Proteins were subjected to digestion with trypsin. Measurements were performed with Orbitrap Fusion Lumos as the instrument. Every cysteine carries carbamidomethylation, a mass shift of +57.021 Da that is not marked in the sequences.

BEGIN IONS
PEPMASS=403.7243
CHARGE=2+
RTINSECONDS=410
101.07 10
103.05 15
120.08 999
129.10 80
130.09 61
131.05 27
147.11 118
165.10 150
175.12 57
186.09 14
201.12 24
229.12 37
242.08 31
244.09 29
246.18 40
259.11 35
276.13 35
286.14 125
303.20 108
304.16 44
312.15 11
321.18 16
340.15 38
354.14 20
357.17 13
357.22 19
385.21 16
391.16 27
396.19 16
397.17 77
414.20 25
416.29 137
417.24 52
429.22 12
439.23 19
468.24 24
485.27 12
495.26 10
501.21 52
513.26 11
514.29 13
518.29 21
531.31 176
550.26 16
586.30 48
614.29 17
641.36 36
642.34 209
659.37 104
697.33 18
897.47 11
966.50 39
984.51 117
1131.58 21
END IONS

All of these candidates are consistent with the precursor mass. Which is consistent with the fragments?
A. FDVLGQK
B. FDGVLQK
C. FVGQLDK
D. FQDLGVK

FQDLGVK, labeled D. Matched b and y ions per candidate: 2 for A, 2 for B, 3 for C and 8 for D.

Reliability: 0.99
Matched peaks:
* 101.07 = imm Q
* 120.08 = imm F
* 129.10 = y1-H2O
* 130.09 = y1-NH3
* 147.11 = y1
* 201.12 = internal DL-CO
* 229.12 = internal DL
* 244.09 = internal QD
* 246.18 = y2
* 259.11 = b2-NH3
* 276.13 = b2
* 286.14 = internal DLG
* 303.20 = y3
* 321.18 = y6-H2O²⁺
* 385.21 = internal DLGV
* 391.16 = b3
* 414.20 = internal QDLG
* 416.29 = y4
* 514.29 = y5-NH3
* 531.31 = y5
* 641.36 = y6-H2O
* 642.34 = y6-NH3
* 659.37 = y6